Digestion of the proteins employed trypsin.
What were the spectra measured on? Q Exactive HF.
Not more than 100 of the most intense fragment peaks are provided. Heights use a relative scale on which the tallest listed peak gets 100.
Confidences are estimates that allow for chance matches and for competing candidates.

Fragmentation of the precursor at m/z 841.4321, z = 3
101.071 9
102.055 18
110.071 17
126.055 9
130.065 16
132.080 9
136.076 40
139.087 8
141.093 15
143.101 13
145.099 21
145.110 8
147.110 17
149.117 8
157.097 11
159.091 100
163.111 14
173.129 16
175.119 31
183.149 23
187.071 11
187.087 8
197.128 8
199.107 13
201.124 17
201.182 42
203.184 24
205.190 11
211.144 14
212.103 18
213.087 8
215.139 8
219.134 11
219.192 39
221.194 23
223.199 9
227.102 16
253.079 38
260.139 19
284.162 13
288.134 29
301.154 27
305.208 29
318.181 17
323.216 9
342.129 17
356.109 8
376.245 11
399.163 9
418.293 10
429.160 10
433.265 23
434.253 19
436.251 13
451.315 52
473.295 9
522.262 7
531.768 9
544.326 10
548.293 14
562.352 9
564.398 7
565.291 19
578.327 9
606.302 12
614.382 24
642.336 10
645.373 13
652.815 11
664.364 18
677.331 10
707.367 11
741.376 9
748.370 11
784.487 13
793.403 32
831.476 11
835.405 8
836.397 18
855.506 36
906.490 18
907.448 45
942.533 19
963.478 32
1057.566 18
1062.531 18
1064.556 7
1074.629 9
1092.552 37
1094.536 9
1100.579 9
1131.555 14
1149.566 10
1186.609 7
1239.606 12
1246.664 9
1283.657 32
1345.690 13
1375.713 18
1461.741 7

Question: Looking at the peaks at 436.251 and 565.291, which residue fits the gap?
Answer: The difference is 129.040, which corresponds to glutamate (E), residue mass 129.043.

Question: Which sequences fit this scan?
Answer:
1. (+304.21)-MEVELGEFPEDSPLTAAINR (confidence 0.99)

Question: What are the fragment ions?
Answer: b7 at 1092.552; y8 at 855.506; y12 at 1283.657; b4 at 793.403; y1 at 175.119; y9 at 942.533; b2 at 565.291; b3 at 664.364; y10 at 1057.566; b5 at 906.490; immonium E at 102.055; y6 at 645.373; b1 at 436.251; b8 at 1239.606; y13-NH3^2 at 707.367; y12^2 at 642.336; y5 at 544.326; a7 at 1064.556; y11 at 1186.609

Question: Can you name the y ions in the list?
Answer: y1, y5, y6, y8, y9, y10, y11 and y12.